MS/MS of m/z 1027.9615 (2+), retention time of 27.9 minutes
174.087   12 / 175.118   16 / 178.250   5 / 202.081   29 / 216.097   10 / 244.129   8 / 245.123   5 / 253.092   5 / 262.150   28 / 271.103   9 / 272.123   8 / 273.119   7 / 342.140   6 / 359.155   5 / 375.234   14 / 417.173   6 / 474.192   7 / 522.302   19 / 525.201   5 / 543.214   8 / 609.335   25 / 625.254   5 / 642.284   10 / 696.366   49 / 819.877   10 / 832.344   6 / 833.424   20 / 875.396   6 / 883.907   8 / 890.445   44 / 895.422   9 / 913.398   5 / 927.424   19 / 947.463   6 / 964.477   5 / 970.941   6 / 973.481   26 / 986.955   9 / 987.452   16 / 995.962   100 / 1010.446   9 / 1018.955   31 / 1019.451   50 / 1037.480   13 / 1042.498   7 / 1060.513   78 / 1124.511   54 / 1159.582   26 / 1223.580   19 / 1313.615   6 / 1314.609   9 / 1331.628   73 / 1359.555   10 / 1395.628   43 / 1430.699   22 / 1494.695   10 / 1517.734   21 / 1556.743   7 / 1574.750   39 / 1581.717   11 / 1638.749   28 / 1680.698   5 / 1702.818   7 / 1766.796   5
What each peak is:
y1	175.118
y2	262.150
y3	375.234
y4	522.302
y5	609.335
y6	696.366
y7	833.424
y8	890.445
y9	1037.480
y10	1124.511
y11	1223.580
y12	1395.628
y13	1494.695
y14	1581.717
y15	1638.749
y15 2+	819.877
y16	1766.796
y16 2+	883.907
y17 2+	927.424
y18 2+	970.941
b2	202.081
b4	417.173
b5	474.192
b8	832.344
b13	1359.555
b16	1680.698
y2-NH3	245.123
y9-CH4SO	973.481
y10-CH4SO	1060.513
y11-CH4SO	1159.582
y12-CH4SO	1331.628
y13-CH4SO	1430.699
y14-CH4SO	1517.734
y15-CH4SO	1574.750
y16-CH4SO	1702.818
y16-NH3 2+	875.396
y17-CH4SO 2+	895.422
b3-H2O	271.103
b6-H2O	543.214
b7-H2O	642.284
b9-H2O	913.398
a2	174.087
precursor-CH4SO 2+	995.962
precursor-H2O 2+	1018.955
precursor-NH3 2+	1019.451
int SQ	216.097
int GSV	244.129
int VD[Carbamidomethyl]	272.123
int SQG	273.119
int SVD[Carbamidomethyl]	359.155
Possible peptides:
  NSSQGSVD[Carbamidomethyl]VSM[Oxidation]GHSSFISR (0.90)
Modified residues: carbamidomethylation on D8 and oxidation on M11; Chemical formula: C82H131N27O33S; Theoretical neutral mass: 2053.9123 Da; Precursor error: -1.9 ppm; Backbone bonds with an ion: 18 of 18; Source protein: Forkhead box protein K2 (FOXK2, Q01167); Location: 59-77; Measured neutral mass: 2053.908 Da

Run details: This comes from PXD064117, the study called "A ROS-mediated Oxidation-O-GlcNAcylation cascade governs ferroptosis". organism=Homo sapiens. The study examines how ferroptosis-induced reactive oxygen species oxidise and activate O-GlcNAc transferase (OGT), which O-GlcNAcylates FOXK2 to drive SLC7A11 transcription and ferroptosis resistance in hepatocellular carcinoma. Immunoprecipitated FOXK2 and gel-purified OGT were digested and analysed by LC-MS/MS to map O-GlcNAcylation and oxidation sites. The digesting enzyme was trypsin. Fragmentation by HCD; spectra measured on Orbitrap Fusion Lumos.